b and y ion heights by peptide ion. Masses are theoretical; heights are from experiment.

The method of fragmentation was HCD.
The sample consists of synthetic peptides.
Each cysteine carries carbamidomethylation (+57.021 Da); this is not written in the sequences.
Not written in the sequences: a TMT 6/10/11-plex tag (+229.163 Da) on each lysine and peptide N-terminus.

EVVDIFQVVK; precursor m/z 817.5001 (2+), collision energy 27
359.213 529 b1
376.276 999 y1
458.281 549 b2
475.344 609 y2
557.350 430 b3
574.413 250 y3
672.377 999 b4
702.471 260 y4
785.461 440 b5
849.540 410 y5
932.529 150 b6
962.624 360 y6
1060.588 140 b7
1077.651 190 y7
1159.656 150 b8
1176.719 170 y8
1258.724 150 b9

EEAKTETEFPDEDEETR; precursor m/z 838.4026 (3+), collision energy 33
175.119 559 y1
276.167 909 y2
359.213 330 b1
405.209 250 y3
458.779 150 b4^2
488.255 400 b2
495.704 40 y8^2
509.303 120 b5^2
534.252 939 y4
559.292 210 b3
573.824 420 b6^2
624.348 280 b7^2
649.279 270 y5
688.869 999 b8^2
762.403 460 b9^2
778.321 809 y6
810.930 20 b10^2
868.443 250 b11^2
893.348 180 y7
916.550 60 b4
932.964 60 b12^2
977.958 30 y14^2
990.401 629 y8
1013.476 70 y15^2
1017.598 20 b5
1054.999 50 b14^2
1077.997 60 y16^2
1119.521 60 b15^2
1137.469 310 y9
1146.641 70 b6
1170.044 90 b16^2
1247.688 30 b7
1266.512 100 y10
1367.560 200 y11
1376.731 100 b8
1523.799 40 b9
1597.650 130 y13

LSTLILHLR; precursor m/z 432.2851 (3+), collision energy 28
175.119 100 y1
213.135 190 y3^2
269.677 290 y4^2
288.203 170 y2
326.219 130 y5^2
343.254 40 b1
382.761 40 y6^2
425.262 749 y3
430.286 90 b2
504.326 40 b7^2
531.334 629 b3
538.346 999 y4
644.418 999 b4
651.430 400 y5
757.502 380 b5
764.514 20 y6
870.586 90 b6

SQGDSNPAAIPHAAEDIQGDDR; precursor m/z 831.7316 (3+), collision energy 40
175.119 200 y1
290.146 280 y2
317.202 60 b1
405.173 10 y3
445.261 70 b2
462.194 40 y4
502.282 40 b3
590.253 30 y5
613.773 20 y11^2
617.309 280 b4
703.337 250 y6
704.341 180 b5
818.384 999 b6
915.437 60 b7
947.406 50 y8
986.474 200 b8
1018.444 140 y9
1057.511 170 b9
1089.481 190 y10
1170.595 20 b10
1226.540 50 y11
1323.592 150 y12
1507.714 10 y14

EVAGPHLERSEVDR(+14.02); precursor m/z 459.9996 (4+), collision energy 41
189.135 619 y1
304.162 90 y2
359.213 999 b1
385.535 170 y9^3
388.206 130 y6^2
403.230 130 y3
410.729 120 b6^2
417.886 30 y10^3
436.893 30 y11^3
452.728 150 y7^2
458.281 889 b2
467.271 20 b7^2
478.923 10 b11^3
509.270 589 y8^2
529.318 450 b3
531.793 20 b8^2
532.273 60 y4
577.799 410 y9^2
586.340 999 b4
619.305 140 y5
626.326 90 y10^2
654.836 80 y11^2
683.393 30 b5
690.355 80 y12^2
739.889 20 y13^2

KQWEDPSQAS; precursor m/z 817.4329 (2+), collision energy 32
106.050 10 y1
305.146 10 y3
489.230 60 y5
573.321 999 b5^2
587.428 40 b1
621.848 40 b6^2
665.364 80 b7^2
729.393 160 b8^2
764.912 80 b9^2
901.566 10 b3
1030.609 20 b4
1145.635 80 b5

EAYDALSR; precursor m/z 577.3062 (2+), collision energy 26
175.119 190 y1
262.151 20 y2
359.213 110 b1
375.235 10 y3
430.250 50 b2
446.272 999 y4
561.299 10 y5
593.313 30 b3
708.340 949 b4
724.362 40 y6
779.377 190 b5
795.400 110 y7
892.461 210 b6
979.493 160 b7

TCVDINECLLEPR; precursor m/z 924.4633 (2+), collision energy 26
272.172 999 y2
331.218 160 b1
401.214 60 y3
491.249 80 b2
514.298 40 y4
590.317 110 b3
705.344 559 b4
787.413 130 y6
818.428 110 b5
916.456 230 y7
932.471 50 b6
1030.499 110 y8
1061.513 150 b7
1143.583 420 y9
1221.544 70 b8
1258.610 130 y10
1334.628 70 b9
1357.678 60 y11
1447.712 100 b10
1517.709 110 y12
1576.755 480 b11
1673.808 20 b12

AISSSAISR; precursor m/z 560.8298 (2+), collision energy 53
175.119 899 y1
262.151 220 y2
301.207 999 b1
375.235 50 y3
414.291 509 b2
446.272 40 y4
501.323 330 b3
533.304 60 y5
588.355 420 b4
620.336 50 y6
675.387 450 b5
707.368 70 y7
746.425 90 b6
820.452 20 y8

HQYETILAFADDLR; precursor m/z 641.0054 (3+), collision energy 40
175.119 290 y1
248.147 270 b2^2
288.203 999 y2
329.679 220 b3^2
367.229 380 b1
394.200 400 b4^2
403.230 190 y3
444.724 320 b5^2
495.288 490 b2
518.257 60 y4
557.808 10 b7^2
589.294 190 y5
658.351 150 b3
736.362 290 y6
787.394 220 b4
807.400 350 y7
888.441 210 b5
920.484 210 y8
1001.525 50 b6
1033.568 30 y9
1134.615 20 y10

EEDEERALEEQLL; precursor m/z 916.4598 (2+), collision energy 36
132.102 60 y1
245.186 100 y2
359.213 280 b1
488.255 190 b2
509.238 180 b6^2
544.757 60 b7^2
601.299 70 b8^2
603.282 679 b3
665.820 430 b9^2
730.341 689 b10^2
732.325 300 b4
794.370 999 b11^2
850.912 340 b12^2
861.368 180 b5
971.552 140 y8
1017.469 40 b6
1100.595 190 y9
1229.637 300 y10
1330.632 50 b9
1344.664 60 y11
1459.675 40 b10
1473.707 110 y12

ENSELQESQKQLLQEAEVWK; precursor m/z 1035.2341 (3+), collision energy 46
331.215 490 y3^2
359.213 659 b1
376.276 869 y1
473.256 390 b2
560.288 340 b3
562.355 679 y2
661.423 150 y3
689.330 999 b4
790.466 70 y4
802.414 450 b5
816.436 100 b10^2
861.503 100 y5
880.465 130 b11^2
915.548 30 y11^2
930.473 310 b6
937.007 50 b12^2
990.546 60 y6
1059.516 210 b7
1146.548 100 b8
1274.606 80 b9